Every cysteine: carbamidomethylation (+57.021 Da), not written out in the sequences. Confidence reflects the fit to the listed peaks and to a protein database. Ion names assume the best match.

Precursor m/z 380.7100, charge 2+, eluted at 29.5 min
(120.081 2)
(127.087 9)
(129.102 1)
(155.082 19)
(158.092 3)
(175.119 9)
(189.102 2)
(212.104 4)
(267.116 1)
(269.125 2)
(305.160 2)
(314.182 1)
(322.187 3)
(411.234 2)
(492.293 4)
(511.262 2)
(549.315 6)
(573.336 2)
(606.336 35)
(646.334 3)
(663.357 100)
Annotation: y1 +R = 175.119 | y2 +F = 322.187 | y4 +GL = 492.293 | y5 +G = 549.315 | y6 +G = 606.336 | y7 +G = 663.357 | b2 +PG = 155.082 | b3 +G = 212.104 | b4 +G = 269.125 | y1-NH3 = 158.092 | y2-NH3 = 305.160 | y7-NH3 = 646.334 | a2 = 127.087 | Imm-F = 120.081
Putative peptide: PGGGGLFR
Assignment confidence: 99%
Could also be: none in contention
Theoretical neutral mass: 759.4028 Da
Precursor mass error: +3.5 ppm
Share of listed intensity explained: 95%
Bond coverage: 6 of 7
Source protein: Trafficking protein particle complex subunit 14 (TRAPPC14, Q8WVR3)
Order not shown by the fragments: G5-L6

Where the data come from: Organism: Homo sapiens. Fragmentation technique: HCD.